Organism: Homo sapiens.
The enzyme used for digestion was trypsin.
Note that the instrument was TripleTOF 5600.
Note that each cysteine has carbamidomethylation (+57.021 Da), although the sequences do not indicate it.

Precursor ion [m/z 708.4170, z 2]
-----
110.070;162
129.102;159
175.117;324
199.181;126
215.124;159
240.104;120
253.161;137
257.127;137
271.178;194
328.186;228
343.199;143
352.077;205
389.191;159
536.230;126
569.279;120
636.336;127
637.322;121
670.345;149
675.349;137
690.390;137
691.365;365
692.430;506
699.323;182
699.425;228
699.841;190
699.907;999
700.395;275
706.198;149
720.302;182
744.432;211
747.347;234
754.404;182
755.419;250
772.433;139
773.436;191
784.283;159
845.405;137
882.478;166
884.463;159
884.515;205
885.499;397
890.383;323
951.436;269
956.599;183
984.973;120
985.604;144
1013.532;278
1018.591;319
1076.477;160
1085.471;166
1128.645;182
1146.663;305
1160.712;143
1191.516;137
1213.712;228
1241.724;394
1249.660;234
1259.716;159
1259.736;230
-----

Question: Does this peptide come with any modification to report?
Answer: Nope.

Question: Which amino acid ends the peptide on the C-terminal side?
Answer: Arginine, written R.

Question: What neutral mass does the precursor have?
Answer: M = (m/z − 1.00728) × 2 = 1414.819 Da.

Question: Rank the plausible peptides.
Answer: RLQTSSVLVSGLR
Probability correct: 99%

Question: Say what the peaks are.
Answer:
  175.117 y1
  1018.591 y10
  1146.663 y11
  1259.736 y12
  772.433 b7
  885.499 b8
  1128.645 b11
  1241.724 b12
  271.178 y2-17
  253.161 b2-17
  328.186 b6-18^2+
  755.419 b7-17
  744.432 a7
  699.425 parent-18^2+
  699.907 parent-17^2+
  343.199 internal-LQT

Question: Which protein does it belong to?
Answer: Ubiquitin-like modifier-activating enzyme 1 (UBA1, P22314), residues 69 to 81.

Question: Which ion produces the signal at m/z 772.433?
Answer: The peak at m/z 772.433 is assigned to b7, which represents the first 7 residues (RLQTSSV), charge 1+.

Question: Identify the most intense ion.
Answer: At m/z 699.907: parent-17^2+, corresponding to the whole peptide after loss of ammonia.

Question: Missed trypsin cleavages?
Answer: The number of missed sites is 1: after R1.